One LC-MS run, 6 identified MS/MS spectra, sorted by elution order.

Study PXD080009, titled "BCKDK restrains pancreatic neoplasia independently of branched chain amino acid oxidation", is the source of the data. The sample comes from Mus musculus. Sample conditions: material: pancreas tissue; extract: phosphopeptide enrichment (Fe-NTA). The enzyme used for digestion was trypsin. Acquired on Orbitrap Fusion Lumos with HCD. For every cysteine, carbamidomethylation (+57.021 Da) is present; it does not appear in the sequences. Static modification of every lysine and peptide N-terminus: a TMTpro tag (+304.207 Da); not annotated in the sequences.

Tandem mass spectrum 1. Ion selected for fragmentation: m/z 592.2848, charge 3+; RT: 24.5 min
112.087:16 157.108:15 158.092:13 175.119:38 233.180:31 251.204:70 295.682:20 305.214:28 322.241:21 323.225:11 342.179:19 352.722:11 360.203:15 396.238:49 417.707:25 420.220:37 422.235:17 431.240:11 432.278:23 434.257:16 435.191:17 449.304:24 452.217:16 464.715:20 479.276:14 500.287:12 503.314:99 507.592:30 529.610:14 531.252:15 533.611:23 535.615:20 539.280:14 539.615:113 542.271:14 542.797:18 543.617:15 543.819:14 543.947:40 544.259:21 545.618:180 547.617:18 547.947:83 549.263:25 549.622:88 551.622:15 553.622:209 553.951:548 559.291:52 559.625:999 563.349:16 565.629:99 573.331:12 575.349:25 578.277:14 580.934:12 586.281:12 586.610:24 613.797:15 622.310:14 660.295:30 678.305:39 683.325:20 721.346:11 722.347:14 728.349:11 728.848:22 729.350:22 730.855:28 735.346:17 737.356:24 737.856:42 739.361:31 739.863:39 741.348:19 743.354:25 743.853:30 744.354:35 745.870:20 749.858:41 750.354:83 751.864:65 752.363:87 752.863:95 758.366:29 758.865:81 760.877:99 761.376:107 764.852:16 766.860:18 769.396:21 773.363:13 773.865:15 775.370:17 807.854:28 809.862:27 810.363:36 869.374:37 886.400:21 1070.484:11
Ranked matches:
1. ERPSS[Phospho]REETSGR: strong, 85%
2. ERPS[Phospho]SREETSGR: very weak, 10%
Localization is not certain.
Fragment annotation for the leading candidate:
parent-98(3+)	559.625
y6	678.305
y1	175.119
y4	420.220
y6-18	660.295
intact tag	305.214
y5	549.263
y7(2+)	417.707
parent-17(3+)	586.610
b9(2+) isotope	729.350
b9(2+)	728.848
y10-98(2+)	544.259
b2(2+)	295.682
b5-98(2+)	422.235
imm(R-17)	112.087
y8-98(2+)	452.217
b1	434.257
y1-18	157.108
y5-18	531.252
b7(2+)	613.797
y11-98(2+)	622.310
y1-17	158.092
b2-17	573.331
b6-98(2+)	500.287
parent-18(3+)	586.281

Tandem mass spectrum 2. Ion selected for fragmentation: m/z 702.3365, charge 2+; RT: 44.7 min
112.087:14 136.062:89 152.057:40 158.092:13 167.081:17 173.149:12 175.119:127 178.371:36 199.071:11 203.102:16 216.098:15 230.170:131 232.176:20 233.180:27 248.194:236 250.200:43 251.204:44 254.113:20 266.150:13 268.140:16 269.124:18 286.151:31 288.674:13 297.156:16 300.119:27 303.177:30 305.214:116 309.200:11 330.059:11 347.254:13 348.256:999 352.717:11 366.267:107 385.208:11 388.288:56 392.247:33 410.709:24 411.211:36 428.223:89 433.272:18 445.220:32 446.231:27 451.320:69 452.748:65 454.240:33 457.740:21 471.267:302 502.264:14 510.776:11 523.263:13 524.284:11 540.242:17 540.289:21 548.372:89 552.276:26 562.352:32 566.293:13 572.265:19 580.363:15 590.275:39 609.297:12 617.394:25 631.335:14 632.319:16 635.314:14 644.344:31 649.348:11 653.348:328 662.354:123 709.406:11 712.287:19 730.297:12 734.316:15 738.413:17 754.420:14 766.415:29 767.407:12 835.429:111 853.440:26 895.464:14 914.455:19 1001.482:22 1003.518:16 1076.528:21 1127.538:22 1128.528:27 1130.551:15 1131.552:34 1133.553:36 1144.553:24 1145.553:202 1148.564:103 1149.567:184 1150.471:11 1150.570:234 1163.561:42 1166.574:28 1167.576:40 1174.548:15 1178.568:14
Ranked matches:
1. SCTLS[Phospho]PAQR: very strong, 99%
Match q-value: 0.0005
Fragment annotation:
parent-98(2+)	653.348
y4	471.267
y1	175.119
intact tag	305.214
b5-98	835.429
b1	392.247
y4-17	454.240
y2-17	286.151
y2	303.177
b4	766.415
b2	552.276
y5-98	540.289
y8-98	914.455
a4	738.413
b7-98	1003.518
internal PAQ	297.156
y6-17	734.316
y7-98	754.420
b3-18	635.314
imm(R-17)	112.087
y1-17	158.092
a2	524.284

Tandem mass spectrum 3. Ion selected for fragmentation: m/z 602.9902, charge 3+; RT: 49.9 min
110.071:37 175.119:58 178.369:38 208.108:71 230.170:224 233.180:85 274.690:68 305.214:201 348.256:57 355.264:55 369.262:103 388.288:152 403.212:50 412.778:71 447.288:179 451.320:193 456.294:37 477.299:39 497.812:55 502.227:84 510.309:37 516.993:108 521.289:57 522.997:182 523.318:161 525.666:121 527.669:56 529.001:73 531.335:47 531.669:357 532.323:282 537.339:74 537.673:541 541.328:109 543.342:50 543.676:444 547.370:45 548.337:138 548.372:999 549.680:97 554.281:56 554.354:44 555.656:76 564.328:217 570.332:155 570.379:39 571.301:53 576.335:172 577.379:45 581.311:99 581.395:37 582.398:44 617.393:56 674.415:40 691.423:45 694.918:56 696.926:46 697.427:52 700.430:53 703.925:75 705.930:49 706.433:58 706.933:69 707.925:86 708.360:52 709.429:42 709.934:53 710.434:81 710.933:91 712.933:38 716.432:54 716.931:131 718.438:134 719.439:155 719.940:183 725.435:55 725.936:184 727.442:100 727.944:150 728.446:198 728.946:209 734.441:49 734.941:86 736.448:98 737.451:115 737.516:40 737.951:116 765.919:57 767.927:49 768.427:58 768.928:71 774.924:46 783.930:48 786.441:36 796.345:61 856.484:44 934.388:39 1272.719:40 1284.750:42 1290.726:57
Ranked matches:
1. KSS[Phospho]TS[Phospho]PK: strong, 95%
Fragment annotation:
y2	548.372
intact tag	305.214
y1	451.320
b3-98(2+)	447.288
parent-98(3+)	570.332
y4-98	718.438
b1(2+)	369.262
b5-98(2+)	581.311
b2(2+)	412.778
y2(2+)	274.690
y3-98	617.393
b4-98(2+)	497.812
b1	737.516

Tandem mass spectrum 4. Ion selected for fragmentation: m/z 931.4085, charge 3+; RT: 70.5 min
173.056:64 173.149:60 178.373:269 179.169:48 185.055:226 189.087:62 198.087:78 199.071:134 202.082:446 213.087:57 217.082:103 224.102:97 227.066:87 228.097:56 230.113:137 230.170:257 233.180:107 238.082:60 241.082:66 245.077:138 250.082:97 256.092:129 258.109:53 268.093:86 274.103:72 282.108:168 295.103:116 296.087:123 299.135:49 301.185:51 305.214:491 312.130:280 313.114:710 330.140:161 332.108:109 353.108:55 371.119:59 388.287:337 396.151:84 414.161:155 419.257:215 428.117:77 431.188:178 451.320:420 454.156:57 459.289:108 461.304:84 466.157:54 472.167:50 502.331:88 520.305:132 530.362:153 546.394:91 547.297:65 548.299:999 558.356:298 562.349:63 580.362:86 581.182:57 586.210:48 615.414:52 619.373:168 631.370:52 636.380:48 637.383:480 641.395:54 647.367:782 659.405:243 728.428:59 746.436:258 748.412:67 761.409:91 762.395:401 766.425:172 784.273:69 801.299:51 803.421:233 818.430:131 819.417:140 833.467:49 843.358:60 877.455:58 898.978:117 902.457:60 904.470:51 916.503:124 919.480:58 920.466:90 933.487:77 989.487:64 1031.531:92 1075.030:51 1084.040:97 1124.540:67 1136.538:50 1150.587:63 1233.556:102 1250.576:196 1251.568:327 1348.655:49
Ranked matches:
1. NEVNGTSEDIKS[Phospho]EGDTQS[Phospho]N: strong, 95%
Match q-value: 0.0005
Fragment annotation:
b2	548.299
b3	647.367
intact tag	305.214
y2-98	202.082
b1	419.257
b9	1250.576
y4-98	431.188
a3	619.373
y3-98	330.140
a2	520.305
b5	818.430
internal GDT-18	256.092
internal SED	332.108
b9-17	1233.556
b4	761.409
y3	428.117
internal GDT	274.103
b7-17	989.487
b6-17	902.457
b6	919.480

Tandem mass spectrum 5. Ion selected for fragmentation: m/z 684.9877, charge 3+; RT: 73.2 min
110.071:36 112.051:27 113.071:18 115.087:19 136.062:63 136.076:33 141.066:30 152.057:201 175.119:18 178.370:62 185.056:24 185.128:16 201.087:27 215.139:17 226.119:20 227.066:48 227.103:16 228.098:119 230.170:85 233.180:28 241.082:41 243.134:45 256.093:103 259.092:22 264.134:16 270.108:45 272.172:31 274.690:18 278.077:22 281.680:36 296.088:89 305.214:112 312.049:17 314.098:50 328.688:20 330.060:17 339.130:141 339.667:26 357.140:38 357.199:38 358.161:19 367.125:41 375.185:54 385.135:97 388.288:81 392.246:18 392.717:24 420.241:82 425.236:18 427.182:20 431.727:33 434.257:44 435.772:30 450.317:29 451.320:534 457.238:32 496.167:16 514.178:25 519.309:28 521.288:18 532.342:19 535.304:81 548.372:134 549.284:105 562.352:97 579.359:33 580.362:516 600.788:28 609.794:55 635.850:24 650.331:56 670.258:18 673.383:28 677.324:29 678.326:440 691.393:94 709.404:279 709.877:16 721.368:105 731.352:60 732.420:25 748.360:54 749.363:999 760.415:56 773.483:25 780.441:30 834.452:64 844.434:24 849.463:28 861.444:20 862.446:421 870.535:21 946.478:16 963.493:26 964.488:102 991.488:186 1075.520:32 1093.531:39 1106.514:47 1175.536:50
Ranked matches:
1. DEEALEDS[Phospho]AEEK: very strong, 99%
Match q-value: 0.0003
Fragment annotation:
b4	749.363
y1	451.320
y2	580.362
b3	678.326
b5	862.446
y3	709.404
b6	991.488
intact tag	305.214
b2	549.284
a4	721.368
y6-98	964.488
y2-18	562.352
y3-18	691.393
b1	420.241
a5	834.452
b4-18	731.352
a3	650.331
b8-98	1175.536
b7	1106.514
internal LE	243.134
internal EE-18	241.082
y7-98	1093.531
y2-18(2+)	281.680
y4	780.441
y5-98	849.463
internal EA	201.087
a6	963.493
b5-18	844.434
internal EE	259.092
internal LED	358.161
y5-98(2+)	425.236
a2	521.288
a1	392.246
internal LE-28	215.139
internal AL	185.128

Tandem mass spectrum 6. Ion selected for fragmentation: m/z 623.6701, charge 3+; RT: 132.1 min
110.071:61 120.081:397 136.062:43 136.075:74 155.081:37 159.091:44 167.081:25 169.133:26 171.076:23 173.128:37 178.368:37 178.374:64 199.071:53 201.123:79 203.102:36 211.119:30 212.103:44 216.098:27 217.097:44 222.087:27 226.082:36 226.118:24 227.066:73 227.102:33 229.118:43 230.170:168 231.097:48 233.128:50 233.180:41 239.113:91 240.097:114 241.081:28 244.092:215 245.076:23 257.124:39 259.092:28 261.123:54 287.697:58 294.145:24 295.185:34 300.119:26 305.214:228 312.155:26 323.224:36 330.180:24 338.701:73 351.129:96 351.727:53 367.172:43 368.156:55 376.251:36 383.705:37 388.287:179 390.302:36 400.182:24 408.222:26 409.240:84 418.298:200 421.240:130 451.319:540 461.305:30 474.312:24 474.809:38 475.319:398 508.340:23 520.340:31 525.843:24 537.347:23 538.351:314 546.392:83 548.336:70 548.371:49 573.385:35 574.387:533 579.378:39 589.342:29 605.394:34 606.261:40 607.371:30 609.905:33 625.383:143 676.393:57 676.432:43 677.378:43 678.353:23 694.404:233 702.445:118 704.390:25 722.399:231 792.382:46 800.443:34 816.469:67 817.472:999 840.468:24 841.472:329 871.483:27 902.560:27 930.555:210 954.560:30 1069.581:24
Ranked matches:
1. LGVQDLFS[Phospho]SSK: very strong, 98%
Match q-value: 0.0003
Fragment annotation:
b5	817.472
y1	451.319
b3	574.387
b2	475.319
imm(F)	120.081
y5-98	841.472
y2	538.351
y4-98	694.404
intact tag	305.214
internal QD	244.092
b6	930.555
b1	418.298
y3	625.383
y5-98(2+)	421.240
b4	702.445
a3	546.392
internal DL-28	201.123
y4	792.382
internal DL	229.118
a1	390.302
b5-17	800.443
y2-18	520.340
y3-18	607.371
y6-98	954.560
a6	902.560
internal QD-28	216.098
internal GVQD	400.182
y7-98	1069.581